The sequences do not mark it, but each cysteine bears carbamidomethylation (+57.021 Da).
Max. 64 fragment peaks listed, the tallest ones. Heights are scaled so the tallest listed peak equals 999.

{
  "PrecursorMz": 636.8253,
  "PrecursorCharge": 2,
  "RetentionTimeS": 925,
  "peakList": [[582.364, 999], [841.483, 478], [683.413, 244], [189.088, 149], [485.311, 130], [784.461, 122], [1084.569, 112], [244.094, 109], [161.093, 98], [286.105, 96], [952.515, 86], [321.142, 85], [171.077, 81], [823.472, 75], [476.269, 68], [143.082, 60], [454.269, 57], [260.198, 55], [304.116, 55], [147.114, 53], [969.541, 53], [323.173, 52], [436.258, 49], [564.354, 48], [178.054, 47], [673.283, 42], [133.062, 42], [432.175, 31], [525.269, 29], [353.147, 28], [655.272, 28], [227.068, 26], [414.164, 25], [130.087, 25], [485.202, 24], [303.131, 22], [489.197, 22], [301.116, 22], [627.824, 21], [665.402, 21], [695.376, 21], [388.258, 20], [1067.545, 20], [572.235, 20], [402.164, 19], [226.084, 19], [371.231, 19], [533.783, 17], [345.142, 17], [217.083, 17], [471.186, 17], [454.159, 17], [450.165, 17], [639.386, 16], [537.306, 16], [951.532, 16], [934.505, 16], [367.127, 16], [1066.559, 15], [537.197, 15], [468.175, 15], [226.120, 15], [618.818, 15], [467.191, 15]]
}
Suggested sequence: STDQGTTPPQLK (confidence 99%)
Mods: none
Monoisotopic mass: 1271.6357 Da
Mass error: +0.2 ppm
Bonds covered: 10 of 11
Source protein: S-layer protein (KsCSTR_09970, A0A6G7GLF5)
Protein positions: 980-991
Precursor neutral mass: 1271.636 Da
Explained peaks: 130.087 = y1-17, 147.114 = y1, 161.093 = a2, 171.077 = b2-18, 189.088 = b2, 217.083 = int(TD), 226.120 = int(PQ), 244.094 = int(DQ), 260.198 = y2, 286.105 = b3-18, 301.116 = int(DQG), 304.116 = b3, 323.173 = int(PPQ), 345.142 = int(TDQ), 371.231 = y3-17, 388.258 = y3, 402.164 = int(TDQG), 414.164 = b4-18, 432.175 = b4, 436.258 = int(PPQL), 471.186 = b5-18, 476.269 = y9-18^2+, 485.311 = y4, 489.197 = b5, 533.783 = y10-18^2+, 572.235 = b6-18, 582.364 = y5, 627.824 = prec-18^2+, 665.402 = y6-18, 673.283 = b7-18, 683.413 = y6, 784.461 = y7, 823.472 = y8-18, 841.483 = y8, 951.532 = y9-18, 952.515 = y9-17, 969.541 = y9, 1066.559 = y10-18, 1067.545 = y10-17, 1084.569 = y10

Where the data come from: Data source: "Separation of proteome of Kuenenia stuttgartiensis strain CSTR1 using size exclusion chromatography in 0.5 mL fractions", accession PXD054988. Taxon: Candidatus Kuenenia stuttgartensis. Peptides were generated by digestion with trypsin. MS instrument: Orbitrap Fusion | fragmentation: HCD.